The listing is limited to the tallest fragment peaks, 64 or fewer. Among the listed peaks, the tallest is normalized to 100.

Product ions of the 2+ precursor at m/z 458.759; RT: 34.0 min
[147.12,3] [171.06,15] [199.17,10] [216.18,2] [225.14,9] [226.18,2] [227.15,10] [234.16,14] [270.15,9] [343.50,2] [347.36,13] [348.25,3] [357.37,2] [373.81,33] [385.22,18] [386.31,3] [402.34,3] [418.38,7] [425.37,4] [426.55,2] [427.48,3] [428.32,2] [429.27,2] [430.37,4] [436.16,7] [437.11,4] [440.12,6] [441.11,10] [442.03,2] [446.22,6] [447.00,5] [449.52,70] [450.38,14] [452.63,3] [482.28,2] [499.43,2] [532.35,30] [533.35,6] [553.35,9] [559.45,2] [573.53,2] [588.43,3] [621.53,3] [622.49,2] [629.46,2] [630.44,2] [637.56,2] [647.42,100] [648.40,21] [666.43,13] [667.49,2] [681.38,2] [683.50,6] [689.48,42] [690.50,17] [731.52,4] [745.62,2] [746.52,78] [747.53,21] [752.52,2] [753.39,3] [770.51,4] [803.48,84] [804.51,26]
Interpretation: LGVDNALSK (near certain, 99%)
Modifications: none | Elemental formula: C39H69N11O14 | Calculated mass: 915.5025 Da | Species: Clostridioides difficile | Order not shown by the fragments: none
Peak assignments: {"y6": 647.42, "y8": 803.48, "y7": 746.52, "p-H2O++": 449.52, "y7++": 373.81, "y5": 532.35, "y8 isotope": 804.51, "y6 isotope": 648.40, "y7 isotope": 747.53, "b4": 385.22, "b2": 171.06, "y2": 234.16, "y3": 347.36, "b7-NH3": 666.43, "b3": 270.15, "b6-NH3": 553.35, "y4": 418.38, "b7": 683.50, "y5 isotope": 533.35, "b8": 770.51, "b8-NH3": 753.39, "y1": 147.12, "b4 isotope": 386.31, "b8-H2O": 752.52, "b5-NH3": 482.28, "y2-H2O": 216.18, "b7-NH3 isotope": 667.49, "y6-NH3": 630.44, "b5": 499.43, "y6-H2O": 629.46}

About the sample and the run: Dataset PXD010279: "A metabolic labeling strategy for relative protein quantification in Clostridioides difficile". Sample source (organism): Clostridioides difficile 630. Recorded for this sample: strain: 630Δerm; material: cells; extract: cytosolic protein fraction; medium: brain heart infusion (BHI) complex medium; time: late exponential phase; internal standard: 15N-labelled cells grown on 15N-CDCM. The proteins had been digested by trypsin. Instrument: LTQ Orbitrap Velos; fragmentation: CID. The fragment scans are low resolution (about ±0.5 m/z).